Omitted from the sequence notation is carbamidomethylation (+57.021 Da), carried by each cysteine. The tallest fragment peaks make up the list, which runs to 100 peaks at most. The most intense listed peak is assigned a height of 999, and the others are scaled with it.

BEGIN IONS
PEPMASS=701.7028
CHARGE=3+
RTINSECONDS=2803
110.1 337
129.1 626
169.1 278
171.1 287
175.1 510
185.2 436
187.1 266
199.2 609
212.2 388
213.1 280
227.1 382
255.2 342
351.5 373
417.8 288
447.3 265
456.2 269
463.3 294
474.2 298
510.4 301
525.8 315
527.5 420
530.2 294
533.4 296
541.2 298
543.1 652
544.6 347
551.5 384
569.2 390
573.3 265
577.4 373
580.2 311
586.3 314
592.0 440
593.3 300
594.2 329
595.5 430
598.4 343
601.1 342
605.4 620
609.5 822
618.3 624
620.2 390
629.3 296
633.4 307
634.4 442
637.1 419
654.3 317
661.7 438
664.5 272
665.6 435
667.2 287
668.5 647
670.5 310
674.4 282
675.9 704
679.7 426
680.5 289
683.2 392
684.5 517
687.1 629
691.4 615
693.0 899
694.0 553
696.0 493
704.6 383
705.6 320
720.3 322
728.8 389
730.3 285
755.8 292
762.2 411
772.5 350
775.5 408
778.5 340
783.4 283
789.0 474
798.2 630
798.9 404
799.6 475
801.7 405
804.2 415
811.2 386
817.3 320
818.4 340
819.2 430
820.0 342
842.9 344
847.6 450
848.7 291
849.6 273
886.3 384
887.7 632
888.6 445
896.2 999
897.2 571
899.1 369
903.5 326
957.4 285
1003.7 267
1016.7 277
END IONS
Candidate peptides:
* TPNPVTSAVVNHSASGGAALPR, high
Mods: none
Calculated mass: 2102.0869 Da
Explained intensity: 20%
Bonds covered: 11 of 21
Protein match: Uncharacterized protein (TGME49_297690, S8GJZ2)
Organism: Toxoplasma gondii
Observed mass: 2102.087 Da
Labelled peaks:
- 110.1: H immonium
- 171.1: a2+
- 175.1: y1+
- 199.2: b2+
- 456.2: y4+
- 527.5: y5+
- 541.2: b11++
- 609.5: b12++
- 668.5: y14++
- 680.5: b7-NH3+
- 696.0: prec-H2O+++
- 789.0: b17++
- 798.2: y17++
- 799.6: y9+
- 847.6: y18++
- 896.2: y19++

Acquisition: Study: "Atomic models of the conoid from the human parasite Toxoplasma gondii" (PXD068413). The sample under study is from Toxoplasma gondii. Proteolysis was carried out with trypsin. Data were collected on Orbitrap Eclipse. Low-resolution MS/MS; allow 0.5 m/z on fragment masses.